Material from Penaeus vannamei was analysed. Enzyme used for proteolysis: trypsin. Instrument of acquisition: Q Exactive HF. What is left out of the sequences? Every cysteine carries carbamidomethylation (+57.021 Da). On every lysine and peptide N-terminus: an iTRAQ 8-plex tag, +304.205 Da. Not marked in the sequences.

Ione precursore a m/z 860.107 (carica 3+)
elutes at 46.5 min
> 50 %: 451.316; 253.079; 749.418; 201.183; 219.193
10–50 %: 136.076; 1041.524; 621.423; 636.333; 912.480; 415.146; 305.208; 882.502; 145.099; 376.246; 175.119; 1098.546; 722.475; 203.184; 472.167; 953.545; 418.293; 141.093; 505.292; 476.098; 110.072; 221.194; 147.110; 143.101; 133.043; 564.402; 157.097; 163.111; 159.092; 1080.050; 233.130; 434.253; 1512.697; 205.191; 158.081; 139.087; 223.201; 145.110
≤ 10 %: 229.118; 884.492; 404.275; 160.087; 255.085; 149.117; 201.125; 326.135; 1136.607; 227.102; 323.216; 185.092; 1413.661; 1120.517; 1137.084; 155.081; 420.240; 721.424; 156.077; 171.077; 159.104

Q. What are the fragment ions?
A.
m/z 451.316: y1 +K
m/z 564.402: y2 +I
m/z 621.423: y3 +G
m/z 722.475: y4 +T
m/z 882.502: y5 +C
m/z 953.545: y6 +A
m/z 376.246: b1 +A
m/z 505.292: b2 +E
m/z 636.333: b3 +M
m/z 749.418: b4 +L
m/z 912.480: b5 +Y
m/z 1041.524: b6 +E
m/z 1098.546: b7 +G
m/z 721.424: a4
m/z 155.081: int GP
m/z 157.097: int PS-28
m/z 185.092: int PS
m/z 201.125: int DL-28
m/z 229.118: int DL
m/z 415.146: int PSDD
m/z 133.043: imm. C(cam)
m/z 136.076: imm. Y

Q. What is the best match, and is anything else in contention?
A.
1) AEMLYEGPSDDLACTGIK (99%)

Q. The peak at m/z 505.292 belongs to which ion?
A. At m/z 505.292: b2, corresponding to the first 2 residues (AE), charge 1+.

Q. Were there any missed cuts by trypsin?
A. Count: 0.

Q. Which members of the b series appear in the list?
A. b1, b2, b3, b4, b5, b6 and b7.